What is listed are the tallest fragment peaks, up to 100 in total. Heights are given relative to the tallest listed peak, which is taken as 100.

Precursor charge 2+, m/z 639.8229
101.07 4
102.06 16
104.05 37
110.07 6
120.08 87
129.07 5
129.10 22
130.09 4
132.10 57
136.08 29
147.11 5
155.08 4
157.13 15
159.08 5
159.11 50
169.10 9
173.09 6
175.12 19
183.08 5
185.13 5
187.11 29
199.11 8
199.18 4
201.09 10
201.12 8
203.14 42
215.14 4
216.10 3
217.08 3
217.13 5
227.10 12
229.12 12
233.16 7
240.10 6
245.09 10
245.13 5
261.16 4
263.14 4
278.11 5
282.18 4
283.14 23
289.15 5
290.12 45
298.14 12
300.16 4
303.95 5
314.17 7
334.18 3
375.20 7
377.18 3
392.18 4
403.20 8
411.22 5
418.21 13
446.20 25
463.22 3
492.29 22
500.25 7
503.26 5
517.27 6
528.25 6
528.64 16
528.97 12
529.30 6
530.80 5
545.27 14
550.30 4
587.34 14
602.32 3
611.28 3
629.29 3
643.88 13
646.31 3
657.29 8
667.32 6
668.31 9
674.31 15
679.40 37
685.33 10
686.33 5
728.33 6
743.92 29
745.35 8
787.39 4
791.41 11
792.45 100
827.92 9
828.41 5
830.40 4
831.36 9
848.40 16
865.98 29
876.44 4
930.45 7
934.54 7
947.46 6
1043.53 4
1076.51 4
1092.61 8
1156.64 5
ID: TGMLPANYVEAI
Estimated confidence: very high, 99%
Close rivals: none
Molecular formula: C57H91N13O18S
Theoretical neutral mass: 1277.6326 Da
Mass error: -1.0 ppm
Matched intensity: 33%
Order not fixed by the main ion series: T1-G2, A6-N7
Peak identities:
102.06,E immonium
104.05,M immonium
132.10,y1
136.08,Y immonium
159.08,b2
185.13,y2-18
203.14,y2
282.18,internal LPA
283.14,internal PAN
290.12,b3
314.17,y3-18
375.20,a4
377.18,internal NYV
392.18,internal YVE
403.20,b4
446.20,internal PANY
500.25,b5
545.27,internal PANYV
667.32,b7-18
668.31,b7-17
674.31,internal PANYVE
685.33,b7
831.36,b8-17
848.40,b8
876.44,y8
947.46,b9
1076.51,b10

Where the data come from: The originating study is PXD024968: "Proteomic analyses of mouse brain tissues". Sample from Mus musculus. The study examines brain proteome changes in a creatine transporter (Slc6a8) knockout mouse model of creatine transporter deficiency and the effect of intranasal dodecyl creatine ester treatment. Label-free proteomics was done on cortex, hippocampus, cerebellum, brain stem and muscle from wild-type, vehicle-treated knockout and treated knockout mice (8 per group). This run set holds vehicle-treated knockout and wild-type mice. Tissue proteins run briefly into an SDS-PAGE gel, single band excised, trypsin digested; label-free shotgun LC-MS/MS on a Q Exactive HF; Mascot search against mouse SwissProt. Enzyme: trypsin. Instrument = Q Exactive HF; fragmentation = HCD.